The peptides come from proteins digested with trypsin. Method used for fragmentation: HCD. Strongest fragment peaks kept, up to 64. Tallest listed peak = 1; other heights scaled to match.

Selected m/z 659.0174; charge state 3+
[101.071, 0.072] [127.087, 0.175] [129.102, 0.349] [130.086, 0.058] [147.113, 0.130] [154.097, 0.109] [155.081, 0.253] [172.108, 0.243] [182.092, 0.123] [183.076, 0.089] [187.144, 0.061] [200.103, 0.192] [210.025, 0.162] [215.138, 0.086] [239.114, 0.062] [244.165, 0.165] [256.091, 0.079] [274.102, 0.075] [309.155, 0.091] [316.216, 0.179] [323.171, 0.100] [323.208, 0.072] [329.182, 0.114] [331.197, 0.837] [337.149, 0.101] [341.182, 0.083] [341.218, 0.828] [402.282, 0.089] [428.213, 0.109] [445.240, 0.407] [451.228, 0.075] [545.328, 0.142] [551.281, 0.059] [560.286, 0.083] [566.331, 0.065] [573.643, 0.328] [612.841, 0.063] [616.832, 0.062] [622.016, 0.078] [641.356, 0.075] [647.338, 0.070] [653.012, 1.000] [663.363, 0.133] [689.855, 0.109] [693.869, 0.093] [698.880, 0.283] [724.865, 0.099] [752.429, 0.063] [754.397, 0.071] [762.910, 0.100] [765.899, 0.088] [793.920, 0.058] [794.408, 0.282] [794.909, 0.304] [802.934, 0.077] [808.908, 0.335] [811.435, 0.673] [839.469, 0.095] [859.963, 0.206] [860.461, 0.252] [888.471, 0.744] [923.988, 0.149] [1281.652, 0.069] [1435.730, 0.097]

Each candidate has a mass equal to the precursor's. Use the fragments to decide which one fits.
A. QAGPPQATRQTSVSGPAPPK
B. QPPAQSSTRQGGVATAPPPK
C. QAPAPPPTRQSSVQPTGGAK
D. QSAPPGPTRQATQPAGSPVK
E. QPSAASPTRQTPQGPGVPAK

Best fit: A

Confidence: very strong
Interpreted peaks: 101.071 (a(1)) | 127.087 (internal GP-28) | 129.102 (y(1)-18) | 130.086 (y(1)-17) | 147.113 (y(1)) | 155.081 (internal GP) | 172.108 (a(2)) | 182.092 (b(2)-18) | 183.076 (b(2)-17) | 200.103 (b(2)) | 239.114 (b(3)-18) | 244.165 (y(2)) | 323.171 (internal PPQ) | 323.208 (y(3)-18) | 337.149 (b(4)-17) | 341.182 (internal VSGP) | 341.218 (y(3)) | 445.240 (b(9)-18(2+)) | 451.228 (b(5)) | 566.331 (y(6)) | 573.643 (y(17)(3+)) | 612.841 (y(12)(2+)) | 653.012 (prec-18(3+)) | 663.363 (y(13)(2+)) | 698.880 (y(14)(2+)) | 724.865 (b(15)-18(2+)) | 752.429 (y(8)) | 754.397 (y(15)-17(2+)) | 762.910 (y(15)(2+)) | 808.908 (b(17)-18(2+)) | 811.435 (y(16)(2+)) | 839.469 (y(9)) | 859.963 (y(17)(2+)) | 860.461 (y(17)(2+) isotope) | 888.471 (y(18)(2+)) | 923.988 (y(19)(2+))